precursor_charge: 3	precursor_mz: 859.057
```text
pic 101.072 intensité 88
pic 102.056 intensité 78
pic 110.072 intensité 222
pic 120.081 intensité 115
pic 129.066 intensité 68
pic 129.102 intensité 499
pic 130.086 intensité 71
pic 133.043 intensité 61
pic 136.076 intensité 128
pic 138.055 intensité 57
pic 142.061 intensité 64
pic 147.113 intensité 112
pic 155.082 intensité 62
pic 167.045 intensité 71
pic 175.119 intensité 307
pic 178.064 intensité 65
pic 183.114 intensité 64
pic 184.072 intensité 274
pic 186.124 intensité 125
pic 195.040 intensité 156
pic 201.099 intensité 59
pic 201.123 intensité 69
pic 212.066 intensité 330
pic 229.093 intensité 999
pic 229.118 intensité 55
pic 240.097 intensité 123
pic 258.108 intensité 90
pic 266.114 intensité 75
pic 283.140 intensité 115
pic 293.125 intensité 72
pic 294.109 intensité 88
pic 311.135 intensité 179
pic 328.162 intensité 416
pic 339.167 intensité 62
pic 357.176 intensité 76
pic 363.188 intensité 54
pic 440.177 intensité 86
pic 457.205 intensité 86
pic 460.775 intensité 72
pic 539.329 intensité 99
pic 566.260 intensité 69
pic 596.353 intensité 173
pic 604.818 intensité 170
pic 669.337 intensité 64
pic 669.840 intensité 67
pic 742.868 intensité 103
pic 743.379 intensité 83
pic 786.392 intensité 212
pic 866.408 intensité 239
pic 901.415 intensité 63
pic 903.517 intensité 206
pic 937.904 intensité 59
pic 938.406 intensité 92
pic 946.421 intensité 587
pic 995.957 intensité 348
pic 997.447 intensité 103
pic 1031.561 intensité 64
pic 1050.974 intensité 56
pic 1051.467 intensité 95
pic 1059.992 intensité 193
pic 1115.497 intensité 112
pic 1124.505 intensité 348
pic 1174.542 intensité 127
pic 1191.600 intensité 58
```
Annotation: 175.119 is y1, 539.329 is y5, 596.353 is y6, 460.775 is y9++, 604.818 is y11++, 669.337 is y12++, 742.868 is y13++, 786.392 is y14++, 866.408 is y15++, 946.421 is y16++, 995.957 is y17++, 1059.992 is y18++, 1124.505 is y19++, 229.093 is b2, 328.162 is b3, 457.205 is b4, 903.517 is y9-NH3, 1191.600 is y11-NH3, 937.904 is y16-NH3++, 1050.974 is y18-H2O++, 1051.467 is y18-NH3++, 1115.497 is y19-H2O++, 212.066 is b2-NH3, 311.135 is b3-NH3, 440.177 is b4-NH3, 201.099 is a2, 155.082 is internal GP, 201.123 is internal VE-CO, 229.118 is internal VE, 240.097 is internal EQ-H2O, 258.108 is internal EQ, 339.167 is internal VEQ-H2O, 357.176 is internal VEQ, 101.072 is imm(Q), 102.056 is imm(E), 120.081 is imm(F), 133.043 is imm(C(cam)), 669.840 is y12++ isotope, 938.406 is y16-NH3++ isotope
Likeliest peptide: NNVEQVC[Carbamidomethyl]C[Carbamidomethyl]SFEC[Carbamidomethyl]QPARGPPGLR (confident)
Formula: C105H167N35O35S3
Share of listed intensity explained: 70%
Protein: Collagen alpha-1(VI) chain (COL6A1, P12109)
Location: 241-262

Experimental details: Material from Homo sapiens was analysed. Sample conditions: material: primary fibroblasts; treatment: untreated control; extract: cytoplasmic fraction; method: LC-MS/MS data-dependent, Q Exactive, label-free. The proteins underwent trypsin digestion. Which fragmentation method? HCD.